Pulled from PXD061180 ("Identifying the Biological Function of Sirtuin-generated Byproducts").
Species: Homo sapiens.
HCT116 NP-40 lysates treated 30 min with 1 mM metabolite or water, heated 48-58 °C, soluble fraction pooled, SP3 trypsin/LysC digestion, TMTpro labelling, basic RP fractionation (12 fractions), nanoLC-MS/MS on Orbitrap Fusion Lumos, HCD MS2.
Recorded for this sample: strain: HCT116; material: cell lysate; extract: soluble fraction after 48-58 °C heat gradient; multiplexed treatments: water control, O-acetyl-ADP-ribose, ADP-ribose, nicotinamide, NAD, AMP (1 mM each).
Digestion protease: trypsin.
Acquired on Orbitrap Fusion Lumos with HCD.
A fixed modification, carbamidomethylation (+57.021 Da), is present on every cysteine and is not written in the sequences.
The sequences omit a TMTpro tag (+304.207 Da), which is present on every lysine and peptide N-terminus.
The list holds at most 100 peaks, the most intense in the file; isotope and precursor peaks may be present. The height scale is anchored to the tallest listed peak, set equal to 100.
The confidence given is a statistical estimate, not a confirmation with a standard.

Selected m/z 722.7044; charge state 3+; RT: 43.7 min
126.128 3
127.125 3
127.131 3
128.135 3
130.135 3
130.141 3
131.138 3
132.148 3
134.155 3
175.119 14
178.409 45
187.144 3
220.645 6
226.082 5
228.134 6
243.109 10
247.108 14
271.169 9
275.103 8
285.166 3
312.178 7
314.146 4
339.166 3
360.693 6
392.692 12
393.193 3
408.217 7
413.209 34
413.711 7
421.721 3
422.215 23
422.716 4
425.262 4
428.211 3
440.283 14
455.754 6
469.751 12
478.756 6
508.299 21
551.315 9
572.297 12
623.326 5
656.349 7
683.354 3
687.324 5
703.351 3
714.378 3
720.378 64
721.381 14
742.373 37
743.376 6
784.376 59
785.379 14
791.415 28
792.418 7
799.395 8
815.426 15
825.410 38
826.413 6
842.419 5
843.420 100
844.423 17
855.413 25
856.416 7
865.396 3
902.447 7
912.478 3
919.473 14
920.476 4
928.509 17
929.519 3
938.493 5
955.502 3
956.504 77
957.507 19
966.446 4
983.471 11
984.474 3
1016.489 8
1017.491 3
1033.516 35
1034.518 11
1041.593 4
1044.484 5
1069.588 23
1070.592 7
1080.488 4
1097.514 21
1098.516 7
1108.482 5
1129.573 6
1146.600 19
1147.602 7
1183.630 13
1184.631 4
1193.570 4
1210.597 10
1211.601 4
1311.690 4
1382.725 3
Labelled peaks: 126.128 reporter ion, 127.125 reporter ion, 127.131 reporter ion, 128.135 reporter ion, 130.135 reporter ion, 130.141 reporter ion, 131.138 reporter ion, 132.148 reporter ion, 134.155 reporter ion, 175.119 y1, 228.134 internal LN, 243.109 internal NQ, 312.178 y2, 314.146 internal NQA, 360.693 y6-CH4SO²⁺, 392.692 y6²⁺, 393.193 y6²⁺ iso1, 425.262 y3, 428.211 y7²⁺, 508.299 y4-CH4SO, 551.315 a2, 572.297 y4, 623.326 y5-CH4SO, 687.324 y5, 714.378 a3, 720.378 y6-CH4SO, 721.381 y6-CH4SO iso1, 742.373 b3, 743.376 b3 iso1, 784.376 y6, 785.379 y6 iso1, 791.415 y7-CH4SO, 792.418 y7-CH4SO iso1, 815.426 a4, 825.410 b4-H2O, 826.413 b4-H2O iso1, 843.420 b4, 844.423 b4 iso1, 855.413 y7, 856.416 y7 iso1, 919.473 y8-CH4SO, 920.476 y8-CH4SO iso1, 928.509 a5, 929.519 a5 iso1, 938.493 b5-H2O, 956.504 b5, 957.507 b5 iso1, 966.446 y8-NH3, 983.471 y8, 984.474 y8 iso1, 1033.516 y9-CH4SO, 1034.518 y9-CH4SO iso1, 1041.593 a6, 1069.588 b6, 1070.592 b6 iso1, 1080.488 y9-NH3, 1097.514 y9, 1098.516 y9 iso1, 1146.600 y10-CH4SO, 1147.602 y10-CH4SO iso1, 1183.630 b7, 1184.631 b7 iso1, 1193.570 y10-NH3, 1210.597 y10, 1211.601 y10 iso1, 1311.690 b8, 1382.725 b9
Possible peptides:
* Q[Ammonia-loss]YYTLLNQAPDM[Oxidation]LHR, probability 0.70
* other, probability 0.30
Neutral mass: 2165.091 Da